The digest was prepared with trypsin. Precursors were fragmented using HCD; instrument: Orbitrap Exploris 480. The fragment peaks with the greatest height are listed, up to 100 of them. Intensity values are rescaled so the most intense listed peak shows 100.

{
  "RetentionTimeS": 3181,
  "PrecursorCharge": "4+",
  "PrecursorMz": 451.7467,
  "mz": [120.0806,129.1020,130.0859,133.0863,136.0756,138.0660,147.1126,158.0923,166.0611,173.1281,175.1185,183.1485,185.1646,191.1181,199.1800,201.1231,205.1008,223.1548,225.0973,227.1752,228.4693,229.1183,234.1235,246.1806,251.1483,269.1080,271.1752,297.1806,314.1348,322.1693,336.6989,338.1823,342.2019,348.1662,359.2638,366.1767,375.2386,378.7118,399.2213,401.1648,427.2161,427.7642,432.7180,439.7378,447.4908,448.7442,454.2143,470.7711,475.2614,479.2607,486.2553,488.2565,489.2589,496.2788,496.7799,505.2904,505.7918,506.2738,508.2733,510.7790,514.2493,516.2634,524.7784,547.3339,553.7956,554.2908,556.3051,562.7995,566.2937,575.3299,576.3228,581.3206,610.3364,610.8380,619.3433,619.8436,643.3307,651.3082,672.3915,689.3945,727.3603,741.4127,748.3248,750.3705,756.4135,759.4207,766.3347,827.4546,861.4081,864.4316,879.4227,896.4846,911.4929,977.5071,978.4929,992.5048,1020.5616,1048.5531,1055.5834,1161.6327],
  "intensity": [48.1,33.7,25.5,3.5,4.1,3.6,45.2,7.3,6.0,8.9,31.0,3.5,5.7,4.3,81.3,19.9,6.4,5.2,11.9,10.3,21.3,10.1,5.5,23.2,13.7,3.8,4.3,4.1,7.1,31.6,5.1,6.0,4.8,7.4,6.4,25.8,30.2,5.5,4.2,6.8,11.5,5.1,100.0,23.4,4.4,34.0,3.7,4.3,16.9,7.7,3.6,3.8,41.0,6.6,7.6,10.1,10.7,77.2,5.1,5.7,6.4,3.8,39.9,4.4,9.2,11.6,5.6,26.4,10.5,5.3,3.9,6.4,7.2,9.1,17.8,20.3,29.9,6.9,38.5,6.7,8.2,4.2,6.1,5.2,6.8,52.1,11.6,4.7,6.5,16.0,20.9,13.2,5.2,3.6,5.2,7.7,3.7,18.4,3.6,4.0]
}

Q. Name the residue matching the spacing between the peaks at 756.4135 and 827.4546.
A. The peaks are 71.0411 apart, matching alanine (A) with residue mass 71.0371.

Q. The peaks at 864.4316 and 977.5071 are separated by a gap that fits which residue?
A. The spacing of 113.0755 matches leucine or isoleucine (L/I), whose residue mass is 113.0841.

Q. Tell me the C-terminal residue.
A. Arginine (R)

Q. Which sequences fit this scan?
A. HDRIVQDLALHMSLR
Assignment confidence: 99%

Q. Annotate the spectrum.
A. {"b(7)++": 432.7180, "y(4)+": 506.2738, "b(8)++": 489.2589, "b(9)++": 524.7784, "y(5)++": 322.1693, "y(1)+": 175.1185, "y(3)+": 375.2386, "y(5)+": 643.3307, "b(9)+": 1048.5531, "b(7)+": 864.4316, "a(2)+": 225.0973, "y(1)-NH3+": 158.0923, "y(6)+": 756.4135, "b(3)++": 205.1008, "b(10)++": 581.3206, "y(14)+++": 556.3051, "y(6)++": 378.7118, "b(13)-NH3++": 750.3705, "y(7)+": 827.4546, "precursor-NH3++++": 447.4908, "y(8)++": 470.7711, "y(2)-NH3+": 271.1752, "b(10)+": 1161.6327, "y(4)-H2O+": 488.2565, "b(9)-NH3++": 516.2634, "a(9)+": 1020.5616, "b(8)+": 977.5071}

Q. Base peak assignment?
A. The annotation at m/z 432.7180 is b(7)++, which stands for the first 7 residues (HDRIVQD), charge 2+.

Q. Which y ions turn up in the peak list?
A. y1, y3, y4, y5, y6, y7, y8 and y14.

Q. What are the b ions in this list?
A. b3, b7, b8, b9 and b10.

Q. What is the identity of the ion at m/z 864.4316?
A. The m/z 864.4316 peak is b(7)+, meaning the first 7 residues (HDRIVQD), charge 1+.